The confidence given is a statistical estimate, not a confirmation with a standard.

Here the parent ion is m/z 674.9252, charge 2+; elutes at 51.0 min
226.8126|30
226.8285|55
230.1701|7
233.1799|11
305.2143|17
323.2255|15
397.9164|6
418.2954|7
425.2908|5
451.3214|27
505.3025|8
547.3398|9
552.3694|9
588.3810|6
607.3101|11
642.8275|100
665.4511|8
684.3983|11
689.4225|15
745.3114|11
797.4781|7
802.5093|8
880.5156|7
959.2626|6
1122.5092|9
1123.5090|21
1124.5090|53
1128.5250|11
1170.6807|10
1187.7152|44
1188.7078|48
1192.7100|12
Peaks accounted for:
451.3214	y1 +K(tmtpro)
552.3694	y2 +T
418.2954	b1 +(tmtpro)-L
797.4781	b5
880.5156	b6-H2O
305.2143	intact tag
Interpretation: (tmtpro)-LNPAPTK(tmtpro) - very low
Measured neutral mass: 1347.836 Da

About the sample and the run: The digestion used trypsin. The experiment used Orbitrap Fusion Lumos as its mass spectrometer.